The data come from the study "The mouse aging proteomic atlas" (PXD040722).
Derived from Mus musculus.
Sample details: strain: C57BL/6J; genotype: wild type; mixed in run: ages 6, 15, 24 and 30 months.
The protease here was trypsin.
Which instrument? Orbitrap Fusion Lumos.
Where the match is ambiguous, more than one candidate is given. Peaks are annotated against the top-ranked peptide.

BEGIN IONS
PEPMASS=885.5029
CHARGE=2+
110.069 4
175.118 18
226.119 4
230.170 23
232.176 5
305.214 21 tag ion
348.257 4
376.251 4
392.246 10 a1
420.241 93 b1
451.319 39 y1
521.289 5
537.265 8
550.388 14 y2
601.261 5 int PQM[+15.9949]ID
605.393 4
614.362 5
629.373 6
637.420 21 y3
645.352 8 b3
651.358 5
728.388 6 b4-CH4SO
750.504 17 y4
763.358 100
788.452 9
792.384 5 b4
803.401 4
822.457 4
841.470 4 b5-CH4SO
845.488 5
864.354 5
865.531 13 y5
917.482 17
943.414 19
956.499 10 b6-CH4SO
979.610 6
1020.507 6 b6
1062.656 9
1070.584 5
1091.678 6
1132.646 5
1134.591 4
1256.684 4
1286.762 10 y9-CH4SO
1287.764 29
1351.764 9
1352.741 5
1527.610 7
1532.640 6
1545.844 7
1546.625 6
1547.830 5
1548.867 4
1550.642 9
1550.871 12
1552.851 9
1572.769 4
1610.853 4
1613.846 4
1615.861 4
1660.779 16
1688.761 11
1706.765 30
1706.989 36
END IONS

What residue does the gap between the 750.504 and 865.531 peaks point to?
A residue mass of 115.027, that of aspartate (D), matches the observed gap of 115.027.

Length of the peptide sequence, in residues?
It has 10 residues.

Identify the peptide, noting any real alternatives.
[+304.2071]-DPQM[+15.9949]IDISVK[+304.2071] [very strong]

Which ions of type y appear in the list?
y1, y2, y3, y4 and y5.

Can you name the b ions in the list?
b1, b3, b4 and b6.

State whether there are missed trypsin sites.
None were missed.

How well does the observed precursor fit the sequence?
Taking 885.5018 as the calculated m/z, the error equals +1.3 ppm.